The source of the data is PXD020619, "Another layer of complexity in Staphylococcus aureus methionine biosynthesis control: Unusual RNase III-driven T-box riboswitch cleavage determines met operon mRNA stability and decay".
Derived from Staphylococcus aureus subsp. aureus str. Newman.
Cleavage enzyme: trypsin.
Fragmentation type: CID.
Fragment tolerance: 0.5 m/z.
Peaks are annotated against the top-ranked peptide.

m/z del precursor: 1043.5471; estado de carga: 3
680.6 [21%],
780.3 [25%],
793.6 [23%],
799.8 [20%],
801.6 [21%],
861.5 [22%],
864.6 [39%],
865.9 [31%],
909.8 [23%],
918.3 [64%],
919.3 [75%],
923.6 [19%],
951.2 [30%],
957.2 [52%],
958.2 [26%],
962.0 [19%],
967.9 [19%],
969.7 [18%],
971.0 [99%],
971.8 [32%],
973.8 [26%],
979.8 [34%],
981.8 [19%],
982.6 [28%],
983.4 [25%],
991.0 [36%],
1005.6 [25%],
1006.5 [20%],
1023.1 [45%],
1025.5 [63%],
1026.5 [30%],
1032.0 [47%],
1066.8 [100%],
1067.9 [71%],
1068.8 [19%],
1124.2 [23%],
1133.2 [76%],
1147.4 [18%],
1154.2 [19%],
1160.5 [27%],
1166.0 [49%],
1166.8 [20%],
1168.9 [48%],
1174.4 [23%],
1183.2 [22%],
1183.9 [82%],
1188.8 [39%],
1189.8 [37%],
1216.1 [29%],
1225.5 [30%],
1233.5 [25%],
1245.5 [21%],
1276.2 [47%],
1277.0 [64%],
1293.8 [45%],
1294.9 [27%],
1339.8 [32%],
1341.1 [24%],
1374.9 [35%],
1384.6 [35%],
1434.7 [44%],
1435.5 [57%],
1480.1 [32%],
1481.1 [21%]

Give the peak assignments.
680.6 y6, 793.6 y7 +I, 864.6 y8 +A, 979.8 y9 +D, 1066.8 y10 +S, 1166.0 y11 +V, 1293.8 y12 +Q, 1480.1 y14 +AD, 971.0 y18 2+, 1183.2 y22 2+, 1276.2 y24 2+ +SV, 1341.1 y25 2+ +E, 1384.6 y26 2+ +S, 923.6 y26 3+, 1434.7 y27 2+ +T, 957.2 y27 3+, 1188.8 b11, 982.6 b18 2+, 1032.0 b19 2+ +V, 1168.9 b22 2+ +SDA, 1225.5 b23 2+ +I, 1374.9 b26 2+ +LDA, 909.8 b17-H2O 2+, 973.8 b18-H2O 2+, 1067.9 y10 iso1, 1166.8 y11 iso1, 1294.9 y12 iso1, 1481.1 y14 iso1

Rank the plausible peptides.
1. LFTSESVTEGHPDK[Label:13C(6)15N(2)]IADQVSDAILDAILK[Label:13C(6)15N(2)] (prob. 0.99)

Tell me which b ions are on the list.
b11, b18, b19, b22, b23 and b26.

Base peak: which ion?
The signal at m/z 1066.8 corresponds to y10, namely the last 10 residues (SDAILDAILK), charge 1+.

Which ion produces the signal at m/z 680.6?
The peak at m/z 680.6 belongs to y6, i.e. the last 6 residues (LDAILK), charge 1+.